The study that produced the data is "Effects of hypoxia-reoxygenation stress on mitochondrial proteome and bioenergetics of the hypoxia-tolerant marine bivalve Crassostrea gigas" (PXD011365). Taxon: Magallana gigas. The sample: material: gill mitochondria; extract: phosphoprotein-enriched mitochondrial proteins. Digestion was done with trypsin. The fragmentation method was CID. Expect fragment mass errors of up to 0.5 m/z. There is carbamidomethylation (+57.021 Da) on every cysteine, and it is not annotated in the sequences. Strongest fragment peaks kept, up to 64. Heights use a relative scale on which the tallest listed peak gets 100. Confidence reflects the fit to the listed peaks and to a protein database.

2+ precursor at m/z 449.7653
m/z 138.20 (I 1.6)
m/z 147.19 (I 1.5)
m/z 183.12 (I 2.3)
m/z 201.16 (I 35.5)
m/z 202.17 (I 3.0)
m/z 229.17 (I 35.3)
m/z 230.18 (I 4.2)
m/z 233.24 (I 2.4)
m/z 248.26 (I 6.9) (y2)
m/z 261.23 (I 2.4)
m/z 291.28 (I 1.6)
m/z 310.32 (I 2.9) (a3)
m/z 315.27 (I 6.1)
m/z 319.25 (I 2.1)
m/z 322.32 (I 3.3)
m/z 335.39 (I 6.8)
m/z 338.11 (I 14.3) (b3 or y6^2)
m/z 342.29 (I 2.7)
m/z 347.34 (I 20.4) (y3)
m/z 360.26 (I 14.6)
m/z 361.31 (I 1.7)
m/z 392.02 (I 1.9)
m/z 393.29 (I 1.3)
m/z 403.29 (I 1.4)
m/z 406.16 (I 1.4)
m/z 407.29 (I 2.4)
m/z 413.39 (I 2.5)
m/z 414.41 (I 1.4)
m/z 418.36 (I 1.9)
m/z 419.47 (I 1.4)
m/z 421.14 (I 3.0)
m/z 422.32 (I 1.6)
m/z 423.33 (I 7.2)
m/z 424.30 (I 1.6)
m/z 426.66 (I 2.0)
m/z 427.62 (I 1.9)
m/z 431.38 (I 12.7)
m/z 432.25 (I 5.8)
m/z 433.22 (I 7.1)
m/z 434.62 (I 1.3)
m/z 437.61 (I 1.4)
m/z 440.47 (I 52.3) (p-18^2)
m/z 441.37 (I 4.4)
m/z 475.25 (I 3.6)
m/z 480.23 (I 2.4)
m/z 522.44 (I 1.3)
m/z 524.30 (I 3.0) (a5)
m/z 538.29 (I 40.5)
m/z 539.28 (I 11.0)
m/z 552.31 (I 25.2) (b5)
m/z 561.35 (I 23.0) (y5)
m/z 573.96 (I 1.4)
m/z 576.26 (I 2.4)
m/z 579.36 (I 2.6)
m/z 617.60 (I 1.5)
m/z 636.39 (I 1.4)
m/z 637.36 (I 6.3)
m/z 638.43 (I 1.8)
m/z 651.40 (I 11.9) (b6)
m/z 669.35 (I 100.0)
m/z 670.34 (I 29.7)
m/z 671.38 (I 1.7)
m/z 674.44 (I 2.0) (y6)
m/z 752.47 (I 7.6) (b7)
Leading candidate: (pyro)-QLIDVVTK (highly likely, 90%)
Chemical formula: C41H71N9O13; Monoisotopic mass: 897.5171 Da; Share of listed intensity explained: 30%; Backbone bonds with an ion: 5 of 7; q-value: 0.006; Taxon: Magallana gigas; Order not fixed by the main ion series: Q1-L2, D4-V5